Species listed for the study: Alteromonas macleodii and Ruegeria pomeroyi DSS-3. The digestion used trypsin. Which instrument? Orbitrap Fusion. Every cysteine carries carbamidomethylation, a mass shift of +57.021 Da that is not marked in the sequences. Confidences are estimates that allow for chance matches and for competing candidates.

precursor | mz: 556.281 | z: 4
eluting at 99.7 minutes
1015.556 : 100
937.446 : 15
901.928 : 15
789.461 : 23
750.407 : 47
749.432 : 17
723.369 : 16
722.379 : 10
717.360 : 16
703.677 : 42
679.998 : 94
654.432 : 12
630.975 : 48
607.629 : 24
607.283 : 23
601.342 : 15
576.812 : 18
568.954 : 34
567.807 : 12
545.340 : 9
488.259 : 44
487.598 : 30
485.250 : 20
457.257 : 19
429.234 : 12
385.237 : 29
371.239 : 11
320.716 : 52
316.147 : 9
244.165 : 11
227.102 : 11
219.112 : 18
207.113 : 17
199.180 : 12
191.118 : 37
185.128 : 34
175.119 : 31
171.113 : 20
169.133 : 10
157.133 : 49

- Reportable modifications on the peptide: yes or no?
  None.

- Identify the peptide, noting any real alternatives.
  {"LAFADEDFLCRDELRPVR": 0.99}

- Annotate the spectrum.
  a2 (157.13); y1 (175.12); b2 (185.13); AF-CO internal (191.12); AF internal (219.11); y5^2 (320.72); y3 (371.24); y6^2 (385.24); y11^3 (487.60); y13^3 (568.95); y15^3 (630.98); y16^3 (680.00); y17^3 (703.68); y11-NH3^2 (722.38); y14-NH3^2 (901.93); y15-NH3^2 (937.45)

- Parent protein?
  AMP nucleosidase (SPO3342, Q5LN70, Ruegeria pomeroyi), residues 46 to 63.

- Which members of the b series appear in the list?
  b2.

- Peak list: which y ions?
  y1, y3, y5, y6, y11, y13, y15, y16 and y17.